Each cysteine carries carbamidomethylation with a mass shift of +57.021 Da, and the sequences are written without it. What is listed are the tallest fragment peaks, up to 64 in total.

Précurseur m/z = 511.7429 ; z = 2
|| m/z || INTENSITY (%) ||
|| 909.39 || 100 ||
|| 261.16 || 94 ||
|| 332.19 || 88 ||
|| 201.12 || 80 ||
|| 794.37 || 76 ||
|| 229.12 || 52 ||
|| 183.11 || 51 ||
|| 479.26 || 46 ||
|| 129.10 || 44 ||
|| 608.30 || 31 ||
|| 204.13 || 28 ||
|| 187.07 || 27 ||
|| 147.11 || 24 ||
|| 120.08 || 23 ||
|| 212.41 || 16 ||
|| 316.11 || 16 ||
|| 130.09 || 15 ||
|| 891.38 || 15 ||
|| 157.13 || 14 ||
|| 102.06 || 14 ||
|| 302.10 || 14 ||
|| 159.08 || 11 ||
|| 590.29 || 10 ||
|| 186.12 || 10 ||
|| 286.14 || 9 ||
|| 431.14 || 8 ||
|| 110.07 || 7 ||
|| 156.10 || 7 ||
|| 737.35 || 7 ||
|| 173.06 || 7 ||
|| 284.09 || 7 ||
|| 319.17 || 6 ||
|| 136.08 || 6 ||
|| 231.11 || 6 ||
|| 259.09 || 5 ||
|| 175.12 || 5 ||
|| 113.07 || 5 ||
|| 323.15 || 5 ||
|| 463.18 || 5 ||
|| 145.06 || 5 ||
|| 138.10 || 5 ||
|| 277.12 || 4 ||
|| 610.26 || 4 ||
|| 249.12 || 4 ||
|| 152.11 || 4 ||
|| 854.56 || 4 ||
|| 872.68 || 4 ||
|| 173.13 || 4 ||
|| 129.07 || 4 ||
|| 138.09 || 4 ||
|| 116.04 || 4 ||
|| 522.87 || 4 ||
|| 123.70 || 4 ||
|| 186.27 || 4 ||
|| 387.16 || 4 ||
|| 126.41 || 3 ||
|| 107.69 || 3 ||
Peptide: IDGEEFAGGK
Chance of being right: 99%
Also possible: nothing close
Molecular formula: C44H67N11O17
Monoisotopic mass: 1021.4716 Da
Bond coverage: 9 of 9
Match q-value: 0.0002
Taxon: Cupriavidus necator
Measured neutral mass: 1021.471 Da
Residues whose order the peaks leave open: none
Peak identities: {"102.06": "immonium E", "120.08": "immonium F", "129.07": "internal-AG", "129.10": "y1-H2O", "130.09": "y1-NH3", "145.06": "internal-DG-CO", "147.11": "y1", "159.08": "internal-GE-CO", "173.06": "internal-DG", "186.12": "y2-H2O", "187.07": "internal-GE", "201.12": "a2", "204.13": "y2", "229.12": "b2", "249.12": "internal-EF-CO", "259.09": "internal-EE", "261.16": "y3", "277.12": "internal-EF", "284.09": "internal-DGE-H2O", "286.14": "b3", "302.10": "internal-DGE", "316.11": "internal-GEE", "332.19": "y4", "431.14": "internal-DGEE", "479.26": "y5", "590.29": "y6-H2O", "608.30": "y6", "737.35": "y7", "794.37": "y8", "891.38": "y9-H2O", "909.39": "y9"}

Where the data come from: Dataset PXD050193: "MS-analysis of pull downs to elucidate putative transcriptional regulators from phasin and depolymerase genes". Biological source: Cupriavidus necator H16. Experimental condition: strain: Re2058/pCB113 (derived from H16); material: promoter pull-down eluate from crude protein extract; medium: mineral salts medium with canola oil and urea; treatment: promoter DNA pull-down. Digestion was done with trypsin. Data were collected on Q Exactive HF. Peaks come from MaxQuant's processed lists, in which most multiply charged fragments are given as 1+.